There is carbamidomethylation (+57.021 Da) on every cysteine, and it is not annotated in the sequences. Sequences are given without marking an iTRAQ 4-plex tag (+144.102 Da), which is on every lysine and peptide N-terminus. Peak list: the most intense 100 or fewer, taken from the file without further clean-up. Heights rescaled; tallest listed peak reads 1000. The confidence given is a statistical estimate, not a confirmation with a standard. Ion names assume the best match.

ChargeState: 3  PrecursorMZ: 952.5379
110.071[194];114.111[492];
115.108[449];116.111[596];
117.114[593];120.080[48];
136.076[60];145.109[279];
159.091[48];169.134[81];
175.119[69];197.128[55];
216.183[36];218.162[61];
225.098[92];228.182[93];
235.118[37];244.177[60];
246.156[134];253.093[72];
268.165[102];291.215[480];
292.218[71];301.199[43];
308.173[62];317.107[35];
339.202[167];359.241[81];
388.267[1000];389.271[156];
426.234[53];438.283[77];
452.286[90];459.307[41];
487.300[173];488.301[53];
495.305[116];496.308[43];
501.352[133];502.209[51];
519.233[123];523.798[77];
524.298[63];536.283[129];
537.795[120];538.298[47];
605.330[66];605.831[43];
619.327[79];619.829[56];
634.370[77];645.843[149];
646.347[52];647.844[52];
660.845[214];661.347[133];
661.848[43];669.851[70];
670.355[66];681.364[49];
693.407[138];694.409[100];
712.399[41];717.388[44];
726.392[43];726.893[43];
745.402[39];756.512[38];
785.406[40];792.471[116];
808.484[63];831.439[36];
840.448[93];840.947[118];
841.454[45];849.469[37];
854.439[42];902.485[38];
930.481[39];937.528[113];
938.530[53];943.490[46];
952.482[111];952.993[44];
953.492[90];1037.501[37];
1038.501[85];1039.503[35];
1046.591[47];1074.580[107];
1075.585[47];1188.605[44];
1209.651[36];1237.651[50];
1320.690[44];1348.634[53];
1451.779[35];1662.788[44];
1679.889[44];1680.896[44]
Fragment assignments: 110.071 H immonium, 114.111 reporter ion, 115.108 reporter ion, 116.111 reporter ion, 117.114 reporter ion, 136.076 Y immonium, 145.109 intact tag, 169.134 internal PV-CO, 197.128 internal PV, 225.098 internal HS, 253.093 internal DH, 268.165 internal PVA, 291.215 y1, 292.218 y1 M+1, 308.173 b1, 339.202 internal PVAA, 388.267 y2, 389.271 y2 M+1, 452.286 internal PVAAI, 501.352 y3, 536.283 b3, 537.795 b6++, 538.298 b6++ M+1, 619.327 b7++, 619.829 b7++ M+1, 660.845 b8-H2O++, 661.347 b8-H2O++ M+1, 661.848 b8-H2O++ M+2, 669.851 b8++, 670.355 b8++ M+1, 717.388 b9-H2O++, 726.392 b9++, 726.893 b9++ M+1, 756.512 y6, 808.484 b4, 831.439 b11-H2O++, 840.448 b11++, 840.947 b11++ M+1, 841.454 b11++ M+2, 937.528 b5, 938.530 b5 M+1, 943.490 b13-H2O++, 1046.591 a6, 1074.580 b6, 1075.585 b6 M+1, 1209.651 a7, 1237.651 b7, 1320.690 b8-H2O, 1451.779 b9, 1679.889 b11, 1680.896 b11 M+1
First choice: YLDKEHYTLIDHSPVAAILPK
ID confidence: confident, 99%
Formula: C125[13C]9H211N30[15N]3O35; Matched intensity: 69%; Backbone bonds with an ion: 13 of 20; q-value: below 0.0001; Species: Mus musculus

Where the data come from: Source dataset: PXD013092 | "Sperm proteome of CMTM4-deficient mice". The origin of the sample is Mus musculus. Sample conditions: material: sperm; itraq mix: Cmtm4 knockout and wild type. The peptides come from proteins digested with trypsin. Spectra from Q Exactive.